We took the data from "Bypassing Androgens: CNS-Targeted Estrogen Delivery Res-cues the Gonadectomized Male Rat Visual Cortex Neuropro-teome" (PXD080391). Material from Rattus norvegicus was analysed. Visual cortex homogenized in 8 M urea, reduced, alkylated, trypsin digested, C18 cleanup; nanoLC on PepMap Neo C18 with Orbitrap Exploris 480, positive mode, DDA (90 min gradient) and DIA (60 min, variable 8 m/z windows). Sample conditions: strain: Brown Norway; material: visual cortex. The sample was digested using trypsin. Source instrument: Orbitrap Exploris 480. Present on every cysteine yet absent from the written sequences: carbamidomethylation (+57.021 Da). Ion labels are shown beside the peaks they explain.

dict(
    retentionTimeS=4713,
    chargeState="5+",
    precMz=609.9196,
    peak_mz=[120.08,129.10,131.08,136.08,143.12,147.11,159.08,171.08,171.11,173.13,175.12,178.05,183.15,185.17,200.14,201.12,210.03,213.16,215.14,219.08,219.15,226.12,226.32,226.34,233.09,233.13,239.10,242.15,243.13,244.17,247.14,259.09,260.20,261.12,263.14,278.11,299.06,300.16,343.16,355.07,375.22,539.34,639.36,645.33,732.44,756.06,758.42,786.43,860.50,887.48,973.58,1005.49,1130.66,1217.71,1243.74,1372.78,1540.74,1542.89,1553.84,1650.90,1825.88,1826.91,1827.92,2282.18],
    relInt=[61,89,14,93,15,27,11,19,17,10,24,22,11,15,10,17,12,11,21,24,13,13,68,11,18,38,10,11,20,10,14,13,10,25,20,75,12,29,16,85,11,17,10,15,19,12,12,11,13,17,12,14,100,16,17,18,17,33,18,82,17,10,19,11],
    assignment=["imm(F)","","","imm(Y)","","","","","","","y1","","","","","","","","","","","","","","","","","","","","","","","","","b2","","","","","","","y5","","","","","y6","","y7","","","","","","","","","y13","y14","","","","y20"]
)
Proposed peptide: YNIPYIETSAKDPPLNVDKTFHDLVR (prob. 90%)
Modified residues: none
Calculated mass: 3044.5607 Da
Precursor mass error: +0.3 ppm
Bond coverage: 8 of 25
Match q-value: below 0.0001
From protein: Ras-related protein M-Ras (Mras, P97538)
Location: 148-173
Taxon: Rattus norvegicus
Order taken from the database: Y1-N2, I3-I6, E7-D12, P14-K19, H22-V25